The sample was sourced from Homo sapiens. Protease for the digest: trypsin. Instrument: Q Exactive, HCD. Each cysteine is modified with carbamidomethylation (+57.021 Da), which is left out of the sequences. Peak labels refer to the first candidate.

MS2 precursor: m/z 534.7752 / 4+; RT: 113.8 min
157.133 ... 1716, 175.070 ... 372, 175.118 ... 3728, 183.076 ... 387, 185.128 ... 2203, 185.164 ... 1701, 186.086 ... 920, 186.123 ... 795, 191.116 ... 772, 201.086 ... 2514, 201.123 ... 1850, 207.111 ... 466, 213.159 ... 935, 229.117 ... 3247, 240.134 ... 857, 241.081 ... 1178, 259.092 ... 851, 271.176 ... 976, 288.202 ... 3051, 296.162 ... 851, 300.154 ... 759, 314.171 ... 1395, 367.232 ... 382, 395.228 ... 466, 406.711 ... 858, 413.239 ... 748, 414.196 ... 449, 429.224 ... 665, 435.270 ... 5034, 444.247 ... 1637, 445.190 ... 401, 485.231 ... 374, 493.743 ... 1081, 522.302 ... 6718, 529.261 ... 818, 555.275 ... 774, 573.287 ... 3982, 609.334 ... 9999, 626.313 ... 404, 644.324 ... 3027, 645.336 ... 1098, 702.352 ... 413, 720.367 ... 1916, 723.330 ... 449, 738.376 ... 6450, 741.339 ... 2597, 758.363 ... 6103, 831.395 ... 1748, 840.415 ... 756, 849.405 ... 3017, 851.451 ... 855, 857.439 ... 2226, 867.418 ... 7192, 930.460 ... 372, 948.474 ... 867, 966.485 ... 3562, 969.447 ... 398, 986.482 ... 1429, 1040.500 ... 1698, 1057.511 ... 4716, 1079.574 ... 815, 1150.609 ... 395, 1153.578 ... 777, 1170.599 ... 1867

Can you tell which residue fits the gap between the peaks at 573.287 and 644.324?
A residue mass of 71.037, that of alanine (A), matches the observed gap of 71.037.

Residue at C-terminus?
Arginine, symbol R.

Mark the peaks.
y(1): 175.12
y(2): 288.20
y(3): 435.27
y(4): 522.30
y(5): 609.33
y(6): 738.38
y(7): 867.42
y(8): 966.49
y(9): 1079.57
y(10): 1150.61
b(4): 444.25
b(5): 573.29
b(6): 644.32
b(7): 758.36
b(8): 857.44
b(8)++: 429.22
b(9): 986.48
b(9)++: 493.74
b(10): 1057.51
b(10)++: 529.26
b(11): 1170.60
y(2)-NH3: 271.18
y(6)-H2O: 720.37
y(7)-H2O: 849.41
y(8)-H2O: 948.47
b(5)-H2O: 555.28
b(6)-H2O: 626.31
b(7)-NH3: 741.34
b(8)-NH3: 840.42
b(9)-NH3: 969.45
b(9)-NH3++: 485.23
b(11)-NH3: 1153.58
int(AL-CO): 157.13
int(SS): 175.07
int(EA-H2O): 183.08
int(AL): 185.13
int(LV-CO): 185.16
int(AN): 186.09
int(EA): 201.09
int(DL-CO): 201.12
int(LV): 213.16
int(DL): 229.12
int(EE-H2O): 241.08
int(EE): 259.09
int(LEA-H2O): 296.16
int(VEA): 300.15
int(LEA): 314.17
int(VEAL): 413.24
int(EANV): 414.20
int(SDLE): 445.19

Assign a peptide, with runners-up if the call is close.
KSDLEANVEALVEESSFLR 99%

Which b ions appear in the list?
b4, b5, b6, b7, b8, b9, b10 and b11.

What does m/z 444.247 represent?
At m/z 444.247 the ion is b(4), which denotes the first 4 residues (KSDL), charge 1+.

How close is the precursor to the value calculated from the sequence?
Theory gives m/z 534.7759; the error is then -1.4 ppm.

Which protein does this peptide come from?
Keratin, type II cuticular Hb5 (KRT85, P78386), residues 239 to 257.